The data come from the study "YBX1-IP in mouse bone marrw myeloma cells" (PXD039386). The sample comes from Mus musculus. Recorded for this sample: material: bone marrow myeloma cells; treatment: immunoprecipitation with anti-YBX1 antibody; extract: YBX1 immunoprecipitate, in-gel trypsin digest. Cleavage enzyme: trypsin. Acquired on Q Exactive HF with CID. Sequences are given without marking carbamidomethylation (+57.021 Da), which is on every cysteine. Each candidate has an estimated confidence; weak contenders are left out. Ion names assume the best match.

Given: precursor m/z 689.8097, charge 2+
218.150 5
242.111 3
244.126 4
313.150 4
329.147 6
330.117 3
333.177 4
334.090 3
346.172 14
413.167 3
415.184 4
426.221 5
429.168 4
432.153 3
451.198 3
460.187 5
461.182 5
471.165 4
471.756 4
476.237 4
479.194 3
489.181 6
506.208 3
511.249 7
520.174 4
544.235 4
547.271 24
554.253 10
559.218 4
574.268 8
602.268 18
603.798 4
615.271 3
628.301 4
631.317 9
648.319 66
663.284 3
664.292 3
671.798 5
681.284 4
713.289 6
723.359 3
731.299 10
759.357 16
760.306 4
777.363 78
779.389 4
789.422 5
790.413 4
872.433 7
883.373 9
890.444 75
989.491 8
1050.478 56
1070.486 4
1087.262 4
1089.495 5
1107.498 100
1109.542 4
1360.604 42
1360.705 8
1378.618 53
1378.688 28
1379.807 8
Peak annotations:
  218.15 y2 +AK
  476.24 y4 +EE
  547.27 y5 +A
  648.32 y6 +T
  777.36 y7 +E
  890.44 y8 +L
  1050.48 y9 +C
  1107.50 y10 +G
  554.25 y10^2
  603.80 y11^2 +V
  329.15 b4
  489.18 b5 +C
  602.27 b6 +L
  731.30 b7 +E
  759.36 y7-H2O
  872.43 y8-H2O
  1089.50 y10-H2O
  471.17 b5-H2O
  713.29 b7-H2O
  244.13 a3
  461.18 a5
  574.27 a6
  1378.62 prec
  460.19 int. GCLE
Rank 1: DGVGCLETAEEAK
Confidence in the match: high, 99%
Formula: C55H91N15O24S | Monoisotopic mass: 1377.6082 Da | Precursor error: -2.4 ppm | Matched intensity: 70% | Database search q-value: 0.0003 | Peptide ends: one end was not made by the enzyme | Order not fixed by the main ion series: D1-G2, A12-K13